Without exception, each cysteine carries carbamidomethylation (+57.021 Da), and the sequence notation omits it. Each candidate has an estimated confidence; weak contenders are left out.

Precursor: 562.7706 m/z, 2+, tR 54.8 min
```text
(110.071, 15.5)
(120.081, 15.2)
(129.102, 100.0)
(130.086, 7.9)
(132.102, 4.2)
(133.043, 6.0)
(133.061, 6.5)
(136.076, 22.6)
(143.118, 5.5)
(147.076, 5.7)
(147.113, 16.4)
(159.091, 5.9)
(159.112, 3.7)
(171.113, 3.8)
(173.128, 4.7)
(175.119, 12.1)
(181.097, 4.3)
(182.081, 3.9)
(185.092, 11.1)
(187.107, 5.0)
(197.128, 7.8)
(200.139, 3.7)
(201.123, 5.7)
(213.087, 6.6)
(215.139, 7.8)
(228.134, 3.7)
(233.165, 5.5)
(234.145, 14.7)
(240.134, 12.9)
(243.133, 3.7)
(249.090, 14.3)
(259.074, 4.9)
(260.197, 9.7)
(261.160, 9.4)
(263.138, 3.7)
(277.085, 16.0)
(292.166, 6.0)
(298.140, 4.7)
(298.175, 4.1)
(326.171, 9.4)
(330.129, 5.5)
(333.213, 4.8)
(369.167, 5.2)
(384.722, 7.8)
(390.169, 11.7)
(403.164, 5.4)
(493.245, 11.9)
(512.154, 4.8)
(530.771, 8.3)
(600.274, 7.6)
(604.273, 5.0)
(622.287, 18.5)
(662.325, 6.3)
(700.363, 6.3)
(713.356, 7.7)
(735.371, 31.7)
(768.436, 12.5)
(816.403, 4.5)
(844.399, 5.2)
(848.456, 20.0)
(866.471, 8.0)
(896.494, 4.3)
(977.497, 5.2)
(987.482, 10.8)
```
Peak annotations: 147.113: y1 +K | 234.145: y2 +S | 333.213: y3 +V | 493.245: y4 +C | 622.287: y5 +E | 735.371: y6 +L | 848.456: y7 +L | 977.497: y8 +E | 277.085: b2 +M[+15.9949]E | 390.169: b3 +L | 129.102: y1-H2O | 130.086: y1-NH3 | 604.273: y5-H2O | 213.087: b2-CH4SO | 259.074: b2-H2O | 326.171: b3-CH4SO | 249.090: a2 | 530.771: precursor-CH4SO++ | 403.164: internal LEC | 133.043: Imm-C(cam)
Best match: M[+15.9949]ELLECVSK
Posterior probability: 0.99
Modifications: oxidation on M1 | Chemical formula: C46H81N11O17S2 | Error: +1.2 ppm | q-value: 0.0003 | Protein's organism: Bos taurus | Precursor neutral mass: 1123.527 Da | Order not fixed by the main ion series: none

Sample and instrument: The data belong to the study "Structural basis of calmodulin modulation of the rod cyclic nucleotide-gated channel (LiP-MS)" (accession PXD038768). The sample derives from Bos taurus. Conditions of this sample: material: rod outer segment membranes. Proteins were digested with trypsin. MS/MS on Orbitrap Exploris 480, fragmentation by HCD.